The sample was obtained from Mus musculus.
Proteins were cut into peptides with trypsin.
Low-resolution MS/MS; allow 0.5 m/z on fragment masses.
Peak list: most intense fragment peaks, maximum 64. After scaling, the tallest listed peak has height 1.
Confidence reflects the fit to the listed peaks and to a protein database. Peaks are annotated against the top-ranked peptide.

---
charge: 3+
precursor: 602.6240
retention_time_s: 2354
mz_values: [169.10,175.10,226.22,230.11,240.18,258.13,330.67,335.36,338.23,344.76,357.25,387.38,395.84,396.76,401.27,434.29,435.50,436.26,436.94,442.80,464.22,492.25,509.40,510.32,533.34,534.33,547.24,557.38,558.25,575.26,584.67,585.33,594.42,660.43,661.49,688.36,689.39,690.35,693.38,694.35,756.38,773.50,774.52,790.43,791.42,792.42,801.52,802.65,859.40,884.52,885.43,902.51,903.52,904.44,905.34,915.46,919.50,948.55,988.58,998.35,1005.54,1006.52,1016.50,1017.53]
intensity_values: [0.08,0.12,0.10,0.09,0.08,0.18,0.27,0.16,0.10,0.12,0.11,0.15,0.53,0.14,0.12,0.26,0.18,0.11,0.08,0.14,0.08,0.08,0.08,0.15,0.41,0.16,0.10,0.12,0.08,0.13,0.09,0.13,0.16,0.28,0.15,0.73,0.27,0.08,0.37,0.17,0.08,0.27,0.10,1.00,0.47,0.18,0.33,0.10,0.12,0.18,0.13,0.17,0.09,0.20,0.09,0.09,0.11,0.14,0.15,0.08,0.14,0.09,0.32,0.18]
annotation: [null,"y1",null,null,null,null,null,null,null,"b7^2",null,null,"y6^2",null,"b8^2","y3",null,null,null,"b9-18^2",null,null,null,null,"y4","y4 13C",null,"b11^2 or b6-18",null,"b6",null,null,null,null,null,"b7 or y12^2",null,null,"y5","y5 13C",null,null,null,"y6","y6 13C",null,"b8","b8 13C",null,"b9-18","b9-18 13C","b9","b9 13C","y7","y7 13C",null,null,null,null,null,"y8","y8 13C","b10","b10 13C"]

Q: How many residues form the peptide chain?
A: Residues: 16.

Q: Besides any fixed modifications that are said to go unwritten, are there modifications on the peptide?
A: Yes; carbamidomethylation on C1, carbamidomethylation on C12 and carbamidomethylation on C15.

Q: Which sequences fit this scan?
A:
#1 C(+57.02)GGRGSIITNPC(+57.02)VVC(+57.02)R | 99%

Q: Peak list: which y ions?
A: y1, y3, y4, y5, y6, y7 and y8.

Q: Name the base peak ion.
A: For m/z 790.43, the assignment is y6: the last 6 residues (PCVVCR), charge 1+.

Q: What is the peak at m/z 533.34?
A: m/z: 533.34 | Ion: y4 | Description: the last 4 residues (VVCR), charge 1+

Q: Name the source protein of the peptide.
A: DnaJ homolog subfamily A member 3, mitochondrial (Dnaja3, Q99M87), residues 278 to 293.